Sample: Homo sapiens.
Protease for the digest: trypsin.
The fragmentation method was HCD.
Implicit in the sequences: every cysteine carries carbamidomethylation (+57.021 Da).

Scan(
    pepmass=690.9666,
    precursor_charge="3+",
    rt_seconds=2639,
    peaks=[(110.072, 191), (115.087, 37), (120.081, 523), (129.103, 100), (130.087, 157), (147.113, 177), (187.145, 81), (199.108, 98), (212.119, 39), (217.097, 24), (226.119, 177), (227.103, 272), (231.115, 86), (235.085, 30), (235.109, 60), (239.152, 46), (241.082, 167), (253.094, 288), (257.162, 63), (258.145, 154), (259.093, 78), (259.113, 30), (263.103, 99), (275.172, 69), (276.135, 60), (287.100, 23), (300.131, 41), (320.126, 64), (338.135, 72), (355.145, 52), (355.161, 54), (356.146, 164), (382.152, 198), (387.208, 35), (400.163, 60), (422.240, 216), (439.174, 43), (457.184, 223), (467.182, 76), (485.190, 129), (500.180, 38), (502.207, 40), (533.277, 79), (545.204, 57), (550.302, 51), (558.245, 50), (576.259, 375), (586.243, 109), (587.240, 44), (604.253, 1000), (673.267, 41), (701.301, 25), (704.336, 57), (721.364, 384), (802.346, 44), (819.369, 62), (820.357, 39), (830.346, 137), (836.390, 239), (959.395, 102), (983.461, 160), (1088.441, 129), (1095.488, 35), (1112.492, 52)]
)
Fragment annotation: 604.253 b5; 120.081 imm F; 721.364 y6; 576.259 a5; 253.094 b2; 227.103 internal PQ[Deamidated]; 836.390 y7; 457.184 b4; 422.240 y3; 382.152 b3-H2O; 110.072 imm H; 147.113 y1; 241.082 internal Q[Deamidated]E-H2O; 356.146 internal PQ[Deamidated]E; 983.461 y8; 130.087 y1-NH3; 258.145 y2-NH3; 830.346 b7; 1088.441 b9; 485.190 internal PQ[Deamidated]EE; 586.243 b5-H2O; 959.395 b8; 129.103 y1-H2O; 263.103 internal DF; 199.108 internal PQ[Deamidated]-CO; 533.277 y4-NH3; 259.093 internal Q[Deamidated]E; 338.135 internal PQ[Deamidated]E-H2O; 275.172 y2; 320.126 internal DFG; 257.162 y2-H2O; 819.369 y7-NH3; 276.135 internal QF; 400.163 b3; 235.109 internal DF-CO; 704.336 y6-NH3; 1112.492 y9; 550.302 y4; 439.174 b4-H2O; 300.131 internal GNQ; 1095.488 y9-NH3; 235.085 b2-H2O; 701.301 b6; 287.100 internal DGN
Match: HDFGFPQ[Deamidated]EEFDGNQFQK
Probability: 0.99
Calculated mass: 2069.8755 Da
Matched intensity: 86%
Precursor neutral mass: 2069.878 Da
Order not shown by the fragments: H1-D2, G12-N13